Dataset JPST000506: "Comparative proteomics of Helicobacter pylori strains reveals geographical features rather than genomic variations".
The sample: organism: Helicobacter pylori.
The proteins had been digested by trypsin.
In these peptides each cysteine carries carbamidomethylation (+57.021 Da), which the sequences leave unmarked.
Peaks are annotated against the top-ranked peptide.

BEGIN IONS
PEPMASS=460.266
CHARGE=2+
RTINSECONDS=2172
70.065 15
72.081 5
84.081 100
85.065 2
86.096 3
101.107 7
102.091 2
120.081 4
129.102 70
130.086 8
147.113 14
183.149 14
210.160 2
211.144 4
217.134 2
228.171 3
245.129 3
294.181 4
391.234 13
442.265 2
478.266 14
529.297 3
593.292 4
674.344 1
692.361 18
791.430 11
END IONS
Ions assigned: 147.11 (y1), 294.18 (y2), 391.23 (y3), 478.27 (y4), 593.29 (y5), 692.36 (y6), 791.43 (y7), 228.17 (b2), 442.27 (b4), 529.30 (b5), 129.10 (y1-H2O), 130.09 (y1-NH3), 674.34 (y6-H2O), 210.16 (b2-H2O), 211.14 (b2-NH3), 101.11 (a1), 70.07 (Imm-P), 72.08 (Imm-V), 84.08 (Imm-K-NH3), 120.08 (Imm-F)
Rank 1: KVVDSPFK (prob. 99%)
Modifications: none
Calculated mass: 918.5175 Da
Matched intensity: 92%
Bonds covered: 7 of 7
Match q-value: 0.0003
Protein match: Small ribosomal subunit protein bS18 (rpsR, P66459)
Species: Helicobacter pylori